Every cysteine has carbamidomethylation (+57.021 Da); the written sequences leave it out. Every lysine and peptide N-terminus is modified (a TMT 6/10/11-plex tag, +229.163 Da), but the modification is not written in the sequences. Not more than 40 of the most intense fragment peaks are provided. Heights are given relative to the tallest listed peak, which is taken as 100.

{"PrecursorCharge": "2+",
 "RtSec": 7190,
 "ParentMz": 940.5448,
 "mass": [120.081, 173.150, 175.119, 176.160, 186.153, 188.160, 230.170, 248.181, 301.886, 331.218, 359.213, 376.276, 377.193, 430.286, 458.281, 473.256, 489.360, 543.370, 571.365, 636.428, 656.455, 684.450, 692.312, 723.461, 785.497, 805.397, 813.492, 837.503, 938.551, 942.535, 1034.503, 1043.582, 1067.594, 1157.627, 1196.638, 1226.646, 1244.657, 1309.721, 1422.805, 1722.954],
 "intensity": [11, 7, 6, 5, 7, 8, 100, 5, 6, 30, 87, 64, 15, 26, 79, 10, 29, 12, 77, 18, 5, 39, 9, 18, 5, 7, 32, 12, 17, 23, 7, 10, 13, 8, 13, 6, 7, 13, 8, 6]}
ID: EVLLEETNSFLK
Probability correct: 0.99
Other candidates: nothing close
Elemental formula: C80[13C]8H144N16[15N]2O26
Monoisotopic mass: 1879.0708 Da
Precursor mass error: +2.2 ppm
Matched intensity: 89%
Backbone bonds with an ion: 11 of 11
Source protein: Myocardial zonula adherens protein (Myzap, Q3UIJ9)
Peak assignments: 376.28 y1 | 489.36 y2 | 636.43 y3 | 723.46 y4 | 837.50 y5 | 938.55 y6 | 1067.59 y7 | 1196.64 y8 | 1309.72 y9 | 1422.81 y10 | 359.21 b1 | 458.28 b2 | 571.37 b3 | 684.45 b4 | 813.49 b5 | 942.54 b6 | 1043.58 b7 | 1157.63 b8 | 1244.66 b9 | 1226.65 b9-H2O | 331.22 a1 | 430.29 a2 | 543.37 a3 | 656.46 a4 | 785.50 a5 | 120.08 immonium F | 230.17 tag ion

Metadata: Organism: Mus musculus. Sample conditions: material: heart; mixed conditions: sexes and strains or genotypes in one TMT set; fraction: 3. Cleaved with trypsin. MS/MS on Q Exactive HF, fragmentation by HCD.